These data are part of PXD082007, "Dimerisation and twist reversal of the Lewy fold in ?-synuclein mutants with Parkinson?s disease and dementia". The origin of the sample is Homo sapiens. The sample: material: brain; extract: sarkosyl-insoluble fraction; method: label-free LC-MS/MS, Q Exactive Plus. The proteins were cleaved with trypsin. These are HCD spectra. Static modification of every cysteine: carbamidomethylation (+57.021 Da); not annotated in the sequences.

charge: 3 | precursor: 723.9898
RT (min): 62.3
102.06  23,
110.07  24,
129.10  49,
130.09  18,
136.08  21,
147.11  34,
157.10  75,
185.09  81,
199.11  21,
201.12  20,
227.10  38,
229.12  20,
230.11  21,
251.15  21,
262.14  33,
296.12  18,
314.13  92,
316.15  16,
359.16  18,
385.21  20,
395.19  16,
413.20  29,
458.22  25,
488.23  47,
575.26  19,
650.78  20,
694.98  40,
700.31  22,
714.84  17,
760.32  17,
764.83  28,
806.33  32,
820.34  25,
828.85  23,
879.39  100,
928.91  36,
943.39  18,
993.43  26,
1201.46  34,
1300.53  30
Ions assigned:
  147.11 y1 +K
  262.14 y2 +D
  488.23 y4 +PE
  575.26 y5 +S
  806.33 y7 +CA
  943.39 y8 +H
  1201.46 y10 +EE
  1300.53 y11 +V
  650.78 y11^2
  700.31 y12^2 +V
  764.83 y13^2 +E
  828.85 y14^2 +Q
  879.39 y15^2 +T
  928.91 y16^2 +V
  993.43 y17^2 +E
  694.98 y18^3 +P
  185.09 b2 +SP
  314.13 b3 +E
  413.20 b4 +V
  129.10 y1-H2O
  130.09 y1-NH3
  820.34 y14-NH3^2
  296.12 b3-H2O
  395.19 b4-H2O
  157.10 a2
  385.21 a4
  199.11 int. PE-CO
  201.12 int. VT
  227.10 int. PE
  229.12 int. EV
  230.11 int. TQ
  359.16 int. TQE
  458.22 int. EVTQ
  102.06 immonium E
  110.07 immonium H
Top candidate: SPEVTQEVVEEHCASPEDK, probability 0.99
Modified residues: only the fixed ones
Formula: C89H140N24O37S
Monoisotopic mass: 2168.9532 Da
Mass error: -2.6 ppm
Intensity explained: 93%
Bonds covered: 15 of 18
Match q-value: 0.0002
From protein: Microtubule-associated protein 1B (MAP1B, P46821)
Species: Homo sapiens
Peptide ends: one end was not made by the enzyme
Residues the ladder does not order: C13-A14, P16-E17